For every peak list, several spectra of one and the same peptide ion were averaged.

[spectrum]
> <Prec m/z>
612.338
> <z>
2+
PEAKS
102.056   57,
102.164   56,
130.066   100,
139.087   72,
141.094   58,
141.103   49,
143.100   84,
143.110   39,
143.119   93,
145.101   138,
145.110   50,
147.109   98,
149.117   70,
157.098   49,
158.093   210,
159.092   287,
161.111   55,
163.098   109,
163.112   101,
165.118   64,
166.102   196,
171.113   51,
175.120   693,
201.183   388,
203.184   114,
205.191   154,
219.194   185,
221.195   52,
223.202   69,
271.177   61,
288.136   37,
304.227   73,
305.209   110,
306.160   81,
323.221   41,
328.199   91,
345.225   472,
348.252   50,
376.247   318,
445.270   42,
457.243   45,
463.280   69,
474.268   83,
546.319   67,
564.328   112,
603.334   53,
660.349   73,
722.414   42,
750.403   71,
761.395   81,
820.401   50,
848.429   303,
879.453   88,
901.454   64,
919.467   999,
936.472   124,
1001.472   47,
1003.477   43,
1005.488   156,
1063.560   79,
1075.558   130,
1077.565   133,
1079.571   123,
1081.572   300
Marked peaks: [(175.120, "y1"), (345.225, "y3"), (474.268, "y4"), (660.349, "y5"), (761.395, "y6"), (848.429, "y7"), (376.247, "b1"), (463.280, "b2"), (564.328, "b3"), (750.403, "b4"), (879.453, "b5"), (936.472, "b6"), (158.093, "y1-NH3"), (271.177, "y2-NH3"), (328.199, "y3-NH3"), (457.243, "y4-NH3"), (445.270, "b2-H2O"), (546.319, "b3-H2O"), (348.252, "a1"), (722.414, "a4"), (603.334, "precursor-H2O++"), (143.119, "int. GI-CO"), (171.113, "int. GI"), (288.136, "int. TW"), (102.056, "immonium E"), (159.092, "immonium W"), (305.209, "whole tag")]
Putative peptide: [iTRAQ8plex]-ASTWEGIR
Estimated probability: 99%
Modified residues: an iTRAQ 8-plex tag on the N-terminus | Chemical formula: C47[13C]7H86N15[15N]O16 | Calculated monoisotopic mass: 1222.6613 Da | Cleavages seen: 7 of 7 | Protein: Transaldolase A (talA, P0A867) | Taxon: Escherichia coli

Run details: Derived from Escherichia coli. Fragmentation by HCD.